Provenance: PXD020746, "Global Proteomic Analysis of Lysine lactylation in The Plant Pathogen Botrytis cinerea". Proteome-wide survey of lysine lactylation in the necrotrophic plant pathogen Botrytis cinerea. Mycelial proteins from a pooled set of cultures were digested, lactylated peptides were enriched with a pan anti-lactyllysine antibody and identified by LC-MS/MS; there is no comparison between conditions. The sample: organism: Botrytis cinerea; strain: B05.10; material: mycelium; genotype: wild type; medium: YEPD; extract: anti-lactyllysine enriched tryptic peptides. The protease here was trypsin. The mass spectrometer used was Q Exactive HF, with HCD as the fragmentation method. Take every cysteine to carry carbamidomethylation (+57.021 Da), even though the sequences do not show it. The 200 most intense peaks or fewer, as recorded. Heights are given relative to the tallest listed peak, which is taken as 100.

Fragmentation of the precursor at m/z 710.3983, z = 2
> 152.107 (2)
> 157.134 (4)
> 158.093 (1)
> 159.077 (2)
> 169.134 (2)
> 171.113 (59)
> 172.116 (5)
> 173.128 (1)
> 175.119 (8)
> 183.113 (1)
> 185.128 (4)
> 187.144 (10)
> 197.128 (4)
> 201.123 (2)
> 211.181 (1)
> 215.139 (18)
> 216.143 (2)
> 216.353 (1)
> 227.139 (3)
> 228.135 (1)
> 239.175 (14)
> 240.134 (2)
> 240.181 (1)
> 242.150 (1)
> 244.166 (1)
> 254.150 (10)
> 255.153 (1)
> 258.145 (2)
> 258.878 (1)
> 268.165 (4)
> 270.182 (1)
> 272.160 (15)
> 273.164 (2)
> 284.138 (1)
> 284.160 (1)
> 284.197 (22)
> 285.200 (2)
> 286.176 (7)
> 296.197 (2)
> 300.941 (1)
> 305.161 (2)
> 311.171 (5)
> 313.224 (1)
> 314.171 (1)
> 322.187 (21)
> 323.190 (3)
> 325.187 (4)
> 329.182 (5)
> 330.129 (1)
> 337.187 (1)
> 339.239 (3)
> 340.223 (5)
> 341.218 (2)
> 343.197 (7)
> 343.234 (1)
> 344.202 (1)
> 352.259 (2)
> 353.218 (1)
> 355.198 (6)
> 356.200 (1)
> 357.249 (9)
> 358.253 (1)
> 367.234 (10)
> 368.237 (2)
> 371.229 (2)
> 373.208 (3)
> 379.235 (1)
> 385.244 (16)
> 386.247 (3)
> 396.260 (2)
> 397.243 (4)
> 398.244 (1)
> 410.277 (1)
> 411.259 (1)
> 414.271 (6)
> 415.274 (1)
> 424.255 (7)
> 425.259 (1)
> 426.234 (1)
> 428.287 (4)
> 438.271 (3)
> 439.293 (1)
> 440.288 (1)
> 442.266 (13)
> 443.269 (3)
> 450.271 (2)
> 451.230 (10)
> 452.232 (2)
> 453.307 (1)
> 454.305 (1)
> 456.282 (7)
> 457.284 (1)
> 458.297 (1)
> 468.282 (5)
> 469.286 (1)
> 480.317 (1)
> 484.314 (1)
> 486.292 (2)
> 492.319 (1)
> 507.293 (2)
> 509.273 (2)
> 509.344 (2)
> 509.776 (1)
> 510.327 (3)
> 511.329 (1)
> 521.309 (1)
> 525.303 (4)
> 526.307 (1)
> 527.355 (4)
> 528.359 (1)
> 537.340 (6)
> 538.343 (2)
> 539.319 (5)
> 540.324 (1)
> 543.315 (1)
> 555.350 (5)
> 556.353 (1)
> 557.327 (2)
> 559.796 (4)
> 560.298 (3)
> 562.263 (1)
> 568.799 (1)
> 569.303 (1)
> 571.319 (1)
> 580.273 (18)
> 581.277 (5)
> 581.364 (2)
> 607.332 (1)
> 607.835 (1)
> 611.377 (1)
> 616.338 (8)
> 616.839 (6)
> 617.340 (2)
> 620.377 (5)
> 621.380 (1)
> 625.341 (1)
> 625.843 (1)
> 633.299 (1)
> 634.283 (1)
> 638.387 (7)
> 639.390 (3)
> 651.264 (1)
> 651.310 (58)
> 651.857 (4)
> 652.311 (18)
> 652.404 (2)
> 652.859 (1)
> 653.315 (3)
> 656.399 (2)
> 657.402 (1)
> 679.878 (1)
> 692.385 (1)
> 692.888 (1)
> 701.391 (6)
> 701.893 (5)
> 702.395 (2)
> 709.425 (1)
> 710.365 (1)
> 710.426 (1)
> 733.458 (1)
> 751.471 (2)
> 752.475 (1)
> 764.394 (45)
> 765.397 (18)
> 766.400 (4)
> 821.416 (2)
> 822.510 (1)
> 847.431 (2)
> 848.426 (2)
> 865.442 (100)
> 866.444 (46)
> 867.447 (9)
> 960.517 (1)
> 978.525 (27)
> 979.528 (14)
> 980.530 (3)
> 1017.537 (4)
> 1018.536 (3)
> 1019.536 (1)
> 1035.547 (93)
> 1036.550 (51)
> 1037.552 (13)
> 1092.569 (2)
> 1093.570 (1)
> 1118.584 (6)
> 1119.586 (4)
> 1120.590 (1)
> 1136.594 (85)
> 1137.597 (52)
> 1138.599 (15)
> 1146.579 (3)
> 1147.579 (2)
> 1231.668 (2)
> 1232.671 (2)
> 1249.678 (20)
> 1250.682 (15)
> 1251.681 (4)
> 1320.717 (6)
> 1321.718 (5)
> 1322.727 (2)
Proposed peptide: VALTGLTIAEEFR [confident, 99%]
Formula: C64H106N16O20
Intensity explained: 86%
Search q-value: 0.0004
Measured neutral mass: 1418.782 Da
Stretches of unproven order: none
Matched peaks: 175.119: y1, 322.187: y2, 451.230: y3, 580.273: y4, 651.310: y5, 764.394: y6, 865.442: y7, 978.525: y8, 1035.547: y9, 1136.594: y10, 568.799: y10²⁺, 1249.678: y11, 625.341: y11²⁺, 1320.717: y12, 171.113: b2, 284.197: b3, 385.244: b4, 442.266: b5, 555.350: b6, 656.399: b7, 158.093: y1-NH3, 305.161: y2-NH3, 562.263: y4-H2O, 633.299: y5-H2O, 634.283: y5-NH3, 847.431: y7-H2O, 960.517: y8-H2O, 1017.537: y9-H2O, 509.273: y9-H2O²⁺, 1118.584: y10-H2O, 559.796: y10-H2O²⁺, 1231.668: y11-H2O, 616.338: y11-H2O²⁺, 651.857: y12-H2O²⁺, 367.234: b4-H2O, 424.255: b5-H2O, 537.340: b6-H2O, 638.387: b7-H2O, 751.471: b8-H2O, 822.510: b9-H2O, 357.249: a4, 414.271: a5, 527.355: a6, 701.391: precursor-H2O²⁺, 157.134: internal AL-CO, 159.077: internal TG, 185.128: internal AL, 187.144: internal LT-CO, 197.128: internal LT-H2O, 215.139: internal LT, 254.150: internal LTG-H2O, 268.165: internal ALT-H2O, 272.160: internal LTG, 286.176: internal ALT, 314.171: internal IAE, 330.129: internal AEE, 343.197: internal ALTG, 373.208: internal TGLT, 172.116: b2 isotope, 216.143: internal LT isotope, 255.153: internal LTG-H2O isotope, 273.164: internal LTG isotope, 285.200: b3 isotope, 323.190: y2 isotope, 344.202: internal ALTG isotope, 358.253: a4 isotope, 368.237: b4-H2O isotope, 386.247: b4 isotope, 415.274: a5 isotope, 425.259: b5-H2O isotope, 443.269: b5 isotope, 452.232: y3 isotope, 509.776: y9-H2O²⁺ isotope, 528.359: a6 isotope, 538.343: b6-H2O isotope, 556.353: b6 isotope, 560.298: y10-H2O²⁺ isotope, 569.303: y10²⁺ isotope, 581.277: y4 isotope, 616.839: y11-H2O²⁺ isotope, 617.340: y11-H2O²⁺ 2nd isotope, 625.843: y11²⁺ isotope, 639.390: b7-H2O isotope, 652.311: y5 isotope, 653.315: y5 2nd isotope, 657.402: b7 isotope, 701.893: precursor-H2O²⁺ isotope, 702.395: precursor-H2O²⁺ 2nd isotope, 752.475: b8-H2O isotope, 765.397: y6 isotope, 766.400: y6 2nd isotope, 866.444: y7 isotope, 867.447: y7 2nd isotope, 979.528: y8 isotope, 980.530: y8 2nd isotope, 1018.536: y9-H2O isotope, 1019.536: y9-H2O 2nd isotope, 1036.550: y9 isotope, 1037.552: y9 2nd isotope, 1119.586: y10-H2O isotope, 1120.590: y10-H2O 2nd isotope, 1137.597: y10 isotope, 1138.599: y10 2nd isotope, 1232.671: y11-H2O isotope, 1250.682: y11 isotope, 1251.681: y11 2nd isotope, 1321.718: y12 isotope, 1322.727: y12 2nd isotope